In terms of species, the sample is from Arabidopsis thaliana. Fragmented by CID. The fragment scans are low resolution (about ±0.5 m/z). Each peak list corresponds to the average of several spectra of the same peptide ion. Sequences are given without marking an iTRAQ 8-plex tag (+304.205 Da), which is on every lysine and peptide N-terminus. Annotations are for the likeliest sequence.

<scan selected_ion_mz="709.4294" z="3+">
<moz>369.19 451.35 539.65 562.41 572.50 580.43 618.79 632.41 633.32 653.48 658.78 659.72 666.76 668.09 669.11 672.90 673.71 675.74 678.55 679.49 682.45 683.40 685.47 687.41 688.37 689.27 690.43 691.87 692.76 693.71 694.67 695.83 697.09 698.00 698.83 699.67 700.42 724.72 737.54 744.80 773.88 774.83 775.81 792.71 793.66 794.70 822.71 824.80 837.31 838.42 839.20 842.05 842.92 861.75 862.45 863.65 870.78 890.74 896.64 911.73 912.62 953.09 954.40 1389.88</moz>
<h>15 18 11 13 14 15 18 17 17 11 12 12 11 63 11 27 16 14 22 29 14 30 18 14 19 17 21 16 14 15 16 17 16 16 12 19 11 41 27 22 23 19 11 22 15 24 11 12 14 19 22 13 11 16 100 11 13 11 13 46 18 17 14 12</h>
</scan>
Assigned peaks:
| m/z | ion |
|---|---|
| 451.35 | y1 |
| 539.65 | b4++ |
| 562.41 | y2-H2O |
| 580.43 | y2 |
| 632.41 | b5++ |
| 668.09 | b6++ |
| 679.49 | y3 |
| 695.83 | y9++ |
| 724.72 | b7++ |
| 737.54 | b1 |
| 773.88 | b8++ |
| 792.71 | y4 |
| 838.42 | b9++ |
| 1389.88 | y9 |
What it could be:
  KPENWALVEK, 0.99
Modifications: only the fixed ones; Molecular formula: C77[13C]21H160N23[15N]3O25; Share of listed intensity explained: 27%; Bonds covered: 7 of 9